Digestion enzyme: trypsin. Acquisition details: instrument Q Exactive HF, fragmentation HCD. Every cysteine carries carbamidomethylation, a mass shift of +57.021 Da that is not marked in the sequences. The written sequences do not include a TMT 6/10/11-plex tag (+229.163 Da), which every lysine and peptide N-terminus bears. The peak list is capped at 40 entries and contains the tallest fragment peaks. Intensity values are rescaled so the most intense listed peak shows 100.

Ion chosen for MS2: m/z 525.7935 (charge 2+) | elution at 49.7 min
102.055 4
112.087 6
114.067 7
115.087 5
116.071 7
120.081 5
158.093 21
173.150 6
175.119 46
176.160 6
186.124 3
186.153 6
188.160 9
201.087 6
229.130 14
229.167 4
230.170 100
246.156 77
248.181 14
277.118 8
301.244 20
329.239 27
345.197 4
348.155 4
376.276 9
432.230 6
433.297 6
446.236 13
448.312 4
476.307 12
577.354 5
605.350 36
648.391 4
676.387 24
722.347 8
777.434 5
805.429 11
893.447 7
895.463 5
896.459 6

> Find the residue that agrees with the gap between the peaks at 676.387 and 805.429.
Difference 129.042, in line with glutamate (E) (residue mass 129.043).

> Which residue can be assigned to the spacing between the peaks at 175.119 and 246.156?
For a gap of 71.037, the match is alanine (A), with residue mass 71.037.

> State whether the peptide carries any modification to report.
Modifications to report: none.

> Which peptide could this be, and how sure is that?
VFEAEAR
Certainty: 99%

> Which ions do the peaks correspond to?
175.119 y(1); 246.156 y(2); 446.236 y(4); 722.347 y(6); 329.239 b(1); 476.307 b(2); 605.350 b(3); 676.387 b(4); 805.429 b(5); 158.093 y(1)-NH3; 229.130 y(2)-NH3; 301.244 a(1); 448.312 a(2); 577.354 a(3); 648.391 a(4); 777.434 a(5); 201.087 internal EA; 277.118 internal FE; 348.155 internal FEA; 102.055 immonium E; 112.087 immonium R-NH3; 120.081 immonium F; 230.170 tag ion